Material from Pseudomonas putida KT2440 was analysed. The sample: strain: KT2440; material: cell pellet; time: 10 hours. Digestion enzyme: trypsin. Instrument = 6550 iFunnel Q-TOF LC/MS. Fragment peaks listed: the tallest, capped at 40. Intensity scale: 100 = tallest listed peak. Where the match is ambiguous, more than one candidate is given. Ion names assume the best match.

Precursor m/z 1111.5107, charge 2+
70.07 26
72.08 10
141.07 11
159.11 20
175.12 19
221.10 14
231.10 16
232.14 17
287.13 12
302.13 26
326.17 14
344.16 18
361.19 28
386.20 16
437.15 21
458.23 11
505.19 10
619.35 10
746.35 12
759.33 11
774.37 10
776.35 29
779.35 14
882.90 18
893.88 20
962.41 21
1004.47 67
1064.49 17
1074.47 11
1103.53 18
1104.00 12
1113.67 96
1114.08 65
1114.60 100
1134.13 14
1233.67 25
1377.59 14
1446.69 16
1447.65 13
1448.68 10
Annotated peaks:
y1 +R: 175.12
y2 +G: 232.14
y3 +E: 361.19
y7: 776.35
y9 +AD: 962.41
y16²⁺: 882.90
y19²⁺ +SVG: 1004.47
b3 +VDS: 302.13
b5 +VG: 458.23
b10: 1064.49
b14: 1446.69
y3-NH3: 344.16
y7-NH3: 759.33
Imm-P: 70.07
Imm-V: 72.08
ID: VDSVGYGETRPVADNATEEGR
Estimated confidence: probable, 90%
Not ruled out: none close
Modified residues: none
Error: -8.0 ppm
Intensity explained: 37%
Bond coverage: 9 of 20
Protein match: Outer membrane porin F (oprF, Q88L46)
Protein's organism: Pseudomonas putida
Residues the ladder does not order: V1-D2, V4-G5, Y6-R10, P11-V12, A13-D14, N15-E18